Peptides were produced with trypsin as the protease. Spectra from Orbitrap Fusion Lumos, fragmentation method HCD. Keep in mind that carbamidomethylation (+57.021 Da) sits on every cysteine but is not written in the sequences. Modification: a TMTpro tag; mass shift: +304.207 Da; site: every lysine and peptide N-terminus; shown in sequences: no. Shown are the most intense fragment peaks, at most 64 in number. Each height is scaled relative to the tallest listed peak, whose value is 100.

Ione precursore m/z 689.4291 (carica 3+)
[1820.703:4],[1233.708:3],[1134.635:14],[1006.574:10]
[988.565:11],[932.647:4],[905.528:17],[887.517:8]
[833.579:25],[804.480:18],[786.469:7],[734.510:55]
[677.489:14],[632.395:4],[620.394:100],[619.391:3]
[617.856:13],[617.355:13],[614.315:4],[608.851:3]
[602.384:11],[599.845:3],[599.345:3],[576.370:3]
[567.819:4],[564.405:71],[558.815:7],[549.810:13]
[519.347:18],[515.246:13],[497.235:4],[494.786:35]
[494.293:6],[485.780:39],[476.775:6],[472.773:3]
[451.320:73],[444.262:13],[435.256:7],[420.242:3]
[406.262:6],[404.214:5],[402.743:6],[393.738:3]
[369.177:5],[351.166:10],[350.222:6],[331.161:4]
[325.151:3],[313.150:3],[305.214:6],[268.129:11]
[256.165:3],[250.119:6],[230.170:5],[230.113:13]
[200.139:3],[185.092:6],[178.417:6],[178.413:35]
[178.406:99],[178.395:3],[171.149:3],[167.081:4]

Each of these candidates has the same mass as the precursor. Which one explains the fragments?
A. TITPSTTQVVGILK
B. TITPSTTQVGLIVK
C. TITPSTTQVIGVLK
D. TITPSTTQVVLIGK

Option A. Compare the matched b and y ions: 14 for A, 11 for B, 12 for C and 12 for D.

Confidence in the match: secure, 99%
Labelled peaks: 620.394 [b3], 451.320 [y1], 564.405 [y2], 734.510 [y4], 833.579 [y5], 519.347 [b2], 804.480 [b5], 905.528 [b6], 677.489 [y3], 1134.635 [b8], 230.113 [int TQ], 515.246 [int PSTTQ], 602.384 [b3-H2O], 988.565 [b7-H2O], 1006.574 [b7], 887.517 [b6-H2O], 786.469 [b5-H2O], 406.262 [b1], 305.214 [cleaved tag], 185.092 [int PS], 167.081 [int PS-H2O], 932.647 [y6], 614.315 [int PSTTQV], 331.161 [int TTQ], 1233.708 [b9], 313.150 [int TTQ-H2O], 256.165 [int VVG]